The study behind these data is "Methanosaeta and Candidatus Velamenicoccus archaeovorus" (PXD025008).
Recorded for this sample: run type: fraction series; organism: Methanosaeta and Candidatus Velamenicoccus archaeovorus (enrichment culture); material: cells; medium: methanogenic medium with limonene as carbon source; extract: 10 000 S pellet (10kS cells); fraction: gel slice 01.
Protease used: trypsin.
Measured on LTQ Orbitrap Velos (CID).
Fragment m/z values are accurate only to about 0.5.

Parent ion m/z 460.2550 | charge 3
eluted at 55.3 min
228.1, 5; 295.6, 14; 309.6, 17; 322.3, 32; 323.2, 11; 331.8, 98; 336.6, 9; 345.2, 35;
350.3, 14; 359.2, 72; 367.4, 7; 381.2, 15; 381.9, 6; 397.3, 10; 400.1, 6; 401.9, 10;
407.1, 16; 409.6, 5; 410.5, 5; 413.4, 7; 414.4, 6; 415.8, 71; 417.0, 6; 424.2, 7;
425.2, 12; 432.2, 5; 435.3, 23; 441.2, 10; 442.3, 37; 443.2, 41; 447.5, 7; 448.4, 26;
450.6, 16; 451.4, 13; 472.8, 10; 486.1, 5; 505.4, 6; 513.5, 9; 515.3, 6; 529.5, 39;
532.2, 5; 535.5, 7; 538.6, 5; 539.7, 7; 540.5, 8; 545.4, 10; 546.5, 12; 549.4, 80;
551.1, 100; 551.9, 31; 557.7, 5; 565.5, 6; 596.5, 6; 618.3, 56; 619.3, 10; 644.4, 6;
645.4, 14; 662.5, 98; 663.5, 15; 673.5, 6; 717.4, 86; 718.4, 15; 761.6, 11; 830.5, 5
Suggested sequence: M(ox)KNDLVINLFR
Certainty: 0.99
Elemental formula: C61H103N17O17S
Mass error: -0.5 ppm
Bonds covered: 6 of 10
Stretches of unproven order: M1-D4, F10-R11
Assignments:
- y2, 322.3
- y5(2+), 331.8
- b6-H2O(2+), 350.3
- b6(2+), 359.2
- y6(2+), 381.2
- b7(2+), 415.8
- y3, 435.3
- b8(2+), 472.8
- b4, 505.4
- b9(2+), 529.5
- y4, 549.4
- b5, 618.3
- b5 isotope, 619.3
- y5-NH3, 645.4
- y5, 662.5
- y5 isotope, 663.5
- b6, 717.4
- b6 isotope, 718.4
- y6, 761.6
- b7, 830.5